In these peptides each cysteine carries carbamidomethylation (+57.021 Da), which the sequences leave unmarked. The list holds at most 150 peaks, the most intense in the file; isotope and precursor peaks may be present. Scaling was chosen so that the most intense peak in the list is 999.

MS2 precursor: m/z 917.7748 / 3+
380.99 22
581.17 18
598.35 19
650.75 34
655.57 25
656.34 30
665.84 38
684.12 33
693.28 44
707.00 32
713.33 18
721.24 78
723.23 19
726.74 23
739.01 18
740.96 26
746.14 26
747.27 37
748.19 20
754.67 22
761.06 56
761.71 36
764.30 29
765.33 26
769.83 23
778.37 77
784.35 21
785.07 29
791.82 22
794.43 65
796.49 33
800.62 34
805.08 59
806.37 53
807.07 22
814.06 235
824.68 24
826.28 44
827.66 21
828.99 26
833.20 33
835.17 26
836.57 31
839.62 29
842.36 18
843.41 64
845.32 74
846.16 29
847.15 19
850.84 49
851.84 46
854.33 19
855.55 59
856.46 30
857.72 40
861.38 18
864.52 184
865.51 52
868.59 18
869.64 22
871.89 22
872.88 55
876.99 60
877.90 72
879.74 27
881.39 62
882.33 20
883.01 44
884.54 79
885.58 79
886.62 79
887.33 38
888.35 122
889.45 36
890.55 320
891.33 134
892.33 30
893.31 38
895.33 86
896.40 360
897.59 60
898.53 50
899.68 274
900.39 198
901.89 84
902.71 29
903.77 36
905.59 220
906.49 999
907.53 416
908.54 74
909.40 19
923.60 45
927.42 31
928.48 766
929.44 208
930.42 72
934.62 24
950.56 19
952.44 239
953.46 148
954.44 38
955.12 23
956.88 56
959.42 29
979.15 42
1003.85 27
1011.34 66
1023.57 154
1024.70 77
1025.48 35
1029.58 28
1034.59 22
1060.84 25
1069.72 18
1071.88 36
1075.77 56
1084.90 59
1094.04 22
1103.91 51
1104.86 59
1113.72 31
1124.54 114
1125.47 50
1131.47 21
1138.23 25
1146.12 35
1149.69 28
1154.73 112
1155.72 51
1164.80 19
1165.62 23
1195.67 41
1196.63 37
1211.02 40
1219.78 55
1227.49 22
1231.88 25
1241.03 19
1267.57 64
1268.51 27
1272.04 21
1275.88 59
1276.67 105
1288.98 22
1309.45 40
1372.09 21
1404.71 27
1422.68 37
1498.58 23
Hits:
1. AQNETGEIKGHYLNATAGTTEEM(ox)LR picked at isotope +1 (firm, 99%)
Modified residues: oxidation on M23
Intensity explained: 28%
Measured neutral mass: 2750.303 Da (M+1 peak)
Residues the ladder does not order: A1-E4, T5-I8, G10-H11, L13-A15, E21-R25
Annotated peaks: y5 at 693.28; y6 at 794.43; b15 2+ at 814.06; b8 at 843.41; b16 2+ at 864.52; y16 2+ at 890.55; y7 at 895.33; b17 2+ at 899.68; b18 2+ at 928.48; y8 at 952.44; y9 at 1023.57; y9 M+1 at 1024.70; y10 at 1124.54; y10 M+1 at 1125.47; y21 2+ at 1154.73; b11 at 1165.62; y13 at 1422.68

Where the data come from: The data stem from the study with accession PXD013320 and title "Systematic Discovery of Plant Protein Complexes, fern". Sample species: Ceratopteris richardii. Native protein complexes of fern (Ceratopteris richardii) frond extract were separated by size exclusion chromatography to profile co-fractionating proteins. Runs are consecutive fractions of a single separation, with no treatment comparison. The proteins underwent trypsin digestion. Source instrument: Orbitrap Fusion. Fragment tolerance: 0.5 m/z.